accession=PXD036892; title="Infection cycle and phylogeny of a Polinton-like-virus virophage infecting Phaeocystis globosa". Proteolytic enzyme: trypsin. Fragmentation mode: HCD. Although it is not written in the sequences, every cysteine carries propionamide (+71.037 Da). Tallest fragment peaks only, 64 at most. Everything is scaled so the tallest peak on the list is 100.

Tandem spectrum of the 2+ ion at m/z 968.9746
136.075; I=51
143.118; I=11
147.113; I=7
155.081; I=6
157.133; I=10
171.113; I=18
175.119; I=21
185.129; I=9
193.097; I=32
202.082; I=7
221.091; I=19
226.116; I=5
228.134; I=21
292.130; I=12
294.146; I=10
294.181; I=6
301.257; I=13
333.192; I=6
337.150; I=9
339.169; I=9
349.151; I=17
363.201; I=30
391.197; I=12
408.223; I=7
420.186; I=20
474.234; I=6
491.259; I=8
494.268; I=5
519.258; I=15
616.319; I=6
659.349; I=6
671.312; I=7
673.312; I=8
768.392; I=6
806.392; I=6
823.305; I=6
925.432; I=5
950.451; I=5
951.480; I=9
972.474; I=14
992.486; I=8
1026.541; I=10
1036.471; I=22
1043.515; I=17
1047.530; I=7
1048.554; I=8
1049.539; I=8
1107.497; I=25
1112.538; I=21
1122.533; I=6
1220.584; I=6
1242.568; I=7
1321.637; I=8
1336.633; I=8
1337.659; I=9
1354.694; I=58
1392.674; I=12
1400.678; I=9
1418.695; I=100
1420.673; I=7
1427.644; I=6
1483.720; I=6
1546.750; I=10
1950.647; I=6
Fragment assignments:
- imm(Y), 136.075
- a2, 143.118
- int(LA-CO), 157.133
- b2, 171.113
- y1, 175.119
- int(LA), 185.129
- int(GY-CO), 193.097
- int(GY), 221.091
- b3, 228.134
- int(YQ), 292.130
- int(GYQ), 349.151
- a4, 363.201
- b4, 391.197
- a5, 491.259
- b5, 519.258
- b6, 616.319
- y6, 659.349
- y7, 806.392
- y9-CH4SO, 972.474
- y9, 1036.471
- y10-CH4SO, 1043.515
- y10, 1107.497
- y11, 1220.584
- y12, 1321.637
- y13-CH4SO, 1354.694
- b14, 1392.674
- y13-H2O, 1400.678
- y13, 1418.695
- y14, 1546.750
Proposed peptides:
1. AVGYQPTLATEM[Oxidation]GGLQER, 99%
Bond coverage: 12 of 17
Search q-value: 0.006